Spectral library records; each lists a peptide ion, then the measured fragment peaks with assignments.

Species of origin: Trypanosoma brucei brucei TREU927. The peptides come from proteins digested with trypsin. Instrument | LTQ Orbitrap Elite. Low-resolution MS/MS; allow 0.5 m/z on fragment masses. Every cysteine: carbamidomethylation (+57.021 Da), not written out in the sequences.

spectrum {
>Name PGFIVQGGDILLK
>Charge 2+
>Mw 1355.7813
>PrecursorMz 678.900
(260.22 9%) y2
(302.10 48%) b3
(373.32 7%) y3
(387.21 48%)
(415.20 53%) b4
(416.23 7%) b4 13C
(486.34 36%) y4
(487.37 6%) y4 13C
(514.26 37%) b5
(515.33 8%) b5 13C
(526.25 8%)
(555.03 11%)
(602.04 10%) y11^2+
(622.05 24%)
(642.39 36%) b6
(643.40 7%) b6 13C
(658.48 21%) y6
(670.19 8%) precursor-H2O^2+
(715.46 94%) y7
(716.45 17%) y7 13C
(823.55 14%)
(825.51 13%) y8-H2O
(826.49 38%) y8-NH3
(827.49 10%) y8-NH3 13C
(843.51 69%) y8
(844.55 12%) y8 13C
(871.44 15%) b9
(872.46 6%) b9 13C
(907.80 6%)
(933.22 11%)
(942.60 100%) y9
(943.56 31%) y9 13C
(984.57 7%) b10
(1055.69 23%) y10
(1056.63 10%) y10 13C
(1097.60 11%) b11
(1098.73 8%) b11 13C
(1202.87 6%) y11
(1210.81 10%) b12
(1211.85 6%) b12 13C
}
How sure: firm, 99%